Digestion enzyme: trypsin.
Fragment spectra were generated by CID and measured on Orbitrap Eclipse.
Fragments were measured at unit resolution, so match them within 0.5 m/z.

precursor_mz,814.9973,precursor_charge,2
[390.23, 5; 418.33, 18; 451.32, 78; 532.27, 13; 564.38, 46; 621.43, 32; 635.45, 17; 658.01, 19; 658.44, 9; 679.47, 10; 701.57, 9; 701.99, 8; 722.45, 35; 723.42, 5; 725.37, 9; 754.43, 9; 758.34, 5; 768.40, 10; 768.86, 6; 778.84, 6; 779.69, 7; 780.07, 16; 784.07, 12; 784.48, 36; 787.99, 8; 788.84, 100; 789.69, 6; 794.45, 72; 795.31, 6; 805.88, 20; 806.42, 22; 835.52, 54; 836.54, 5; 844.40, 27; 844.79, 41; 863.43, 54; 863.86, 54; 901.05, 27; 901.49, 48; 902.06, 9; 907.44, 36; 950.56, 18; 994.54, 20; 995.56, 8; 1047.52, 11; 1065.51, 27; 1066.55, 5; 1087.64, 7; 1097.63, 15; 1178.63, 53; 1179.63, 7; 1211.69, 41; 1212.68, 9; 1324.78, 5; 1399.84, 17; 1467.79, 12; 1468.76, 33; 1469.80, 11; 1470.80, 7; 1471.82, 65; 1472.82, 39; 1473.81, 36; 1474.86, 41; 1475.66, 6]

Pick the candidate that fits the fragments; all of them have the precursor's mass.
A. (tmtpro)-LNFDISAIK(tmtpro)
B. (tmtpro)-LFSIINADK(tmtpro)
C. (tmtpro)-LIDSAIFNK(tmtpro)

(tmtpro)-LNFDISAIK(tmtpro) (A). Matches (b and y ions) = 16 for A, 4 for B and 4 for C.

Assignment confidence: 0.99
Peaks accounted for: [(390.23, "a1"), (418.33, "b1"), (451.32, "y1"), (532.27, "b2"), (564.38, "y2"), (635.45, "y3"), (679.47, "b3"), (722.45, "y4"), (723.42, "y4 M+1"), (794.45, "b4"), (795.31, "b4 M+1"), (805.88, "parent-18^2+"), (835.52, "y5"), (836.54, "y5 M+1"), (907.44, "b5"), (950.56, "y6"), (994.54, "b6"), (995.56, "b6 M+1"), (1047.52, "b7-18"), (1065.51, "b7"), (1066.55, "b7 M+1"), (1097.63, "y7"), (1178.63, "b8"), (1179.63, "b8 M+1"), (1211.69, "y8"), (1212.68, "y8 M+1")]